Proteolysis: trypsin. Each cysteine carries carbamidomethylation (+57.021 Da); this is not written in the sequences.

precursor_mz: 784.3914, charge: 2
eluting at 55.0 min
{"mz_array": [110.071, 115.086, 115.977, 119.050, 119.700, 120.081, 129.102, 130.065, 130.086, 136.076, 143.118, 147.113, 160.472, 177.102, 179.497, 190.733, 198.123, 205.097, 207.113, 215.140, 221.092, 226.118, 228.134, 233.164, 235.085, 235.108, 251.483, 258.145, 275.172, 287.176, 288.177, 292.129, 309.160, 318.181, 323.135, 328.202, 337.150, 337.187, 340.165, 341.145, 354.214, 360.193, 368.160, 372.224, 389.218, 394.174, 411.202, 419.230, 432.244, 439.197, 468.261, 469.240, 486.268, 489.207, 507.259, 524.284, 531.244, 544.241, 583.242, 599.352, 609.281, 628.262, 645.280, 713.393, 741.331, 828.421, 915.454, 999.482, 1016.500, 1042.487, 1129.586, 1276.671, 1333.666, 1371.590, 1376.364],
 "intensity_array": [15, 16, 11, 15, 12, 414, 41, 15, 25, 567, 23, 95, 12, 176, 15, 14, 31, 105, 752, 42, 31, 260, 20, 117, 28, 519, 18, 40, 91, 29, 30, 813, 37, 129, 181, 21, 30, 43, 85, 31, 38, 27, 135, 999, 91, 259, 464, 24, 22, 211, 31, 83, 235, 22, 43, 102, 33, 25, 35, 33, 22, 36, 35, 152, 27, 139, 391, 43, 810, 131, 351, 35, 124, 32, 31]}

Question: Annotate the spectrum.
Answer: 120.08 F immonium; 129.10 y1-H2O; 130.09 y1-NH3; 136.08 Y immonium; 147.11 y1; 177.10 internal GF-CO; 198.12 internal PQ-CO; 205.10 internal GF; 207.11 a2; 215.14 internal IT; 221.09 internal YG; 226.12 internal PQ; 228.13 internal NL; 235.11 b2; 258.15 y2-NH3; 275.17 y2; 292.13 b3; 318.18 internal GFI; 354.21 y3-H2O; 368.16 internal YGF; 372.22 y3; 411.20 a4; 419.23 internal GFIT; 439.20 b4; 469.24 y4-NH3; 486.27 y4; 599.35 y5; 713.39 y6; 828.42 y7; 915.45 y8; 999.48 y9-NH3; 1016.50 y9; 1129.59 y10; 1333.67 y12

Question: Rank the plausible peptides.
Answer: AYGFITSDNLNPQK
How sure: confident, 99%

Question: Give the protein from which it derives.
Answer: Probable L-asparaginase (ansA, Q9ZLB9, Helicobacter pylori), residues 294 to 307.

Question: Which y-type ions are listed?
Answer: y1, y2, y3, y4, y5, y6, y7, y8, y9, y10 and y12.

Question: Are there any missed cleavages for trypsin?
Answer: None were missed.